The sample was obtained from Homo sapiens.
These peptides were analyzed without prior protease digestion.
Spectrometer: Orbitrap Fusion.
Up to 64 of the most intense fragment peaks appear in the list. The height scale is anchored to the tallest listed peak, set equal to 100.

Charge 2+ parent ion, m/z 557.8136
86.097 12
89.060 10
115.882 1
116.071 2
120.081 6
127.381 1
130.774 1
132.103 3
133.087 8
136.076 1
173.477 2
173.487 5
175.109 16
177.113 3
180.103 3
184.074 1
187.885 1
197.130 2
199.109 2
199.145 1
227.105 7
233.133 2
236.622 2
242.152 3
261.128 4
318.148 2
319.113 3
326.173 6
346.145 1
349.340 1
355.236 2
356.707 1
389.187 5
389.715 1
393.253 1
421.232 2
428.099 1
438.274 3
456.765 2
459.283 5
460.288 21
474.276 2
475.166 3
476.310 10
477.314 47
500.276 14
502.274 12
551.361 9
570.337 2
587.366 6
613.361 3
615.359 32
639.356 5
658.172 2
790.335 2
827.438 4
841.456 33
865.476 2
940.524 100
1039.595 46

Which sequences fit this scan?
1. LM[Oxidation]LGALPEVVG (very strong)

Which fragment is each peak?
immonium L/I: 86.097
y2: 175.109
b2-CH4SO: 197.130
internal PE-CO: 199.109
internal VV: 199.145
internal PE: 227.105
a2: 233.133
internal LGA: 242.152
b2: 261.128
internal M[Oxidation]LG: 318.148
internal PEV: 326.173
internal LGAL: 355.236
internal M[Oxidation]LGA: 389.187
b5-CH4SO: 438.274
a5: 474.276
y5: 500.276
b5: 502.274
b6-CH4SO: 551.361
a6: 587.366
y6: 613.361
b6: 615.359
b8: 841.456
b9: 940.524
b10: 1039.595

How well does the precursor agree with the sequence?
Theory gives m/z 557.8125; the error is then +2.0 ppm.

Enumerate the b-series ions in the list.
b2, b5, b6, b8, b9 and b10.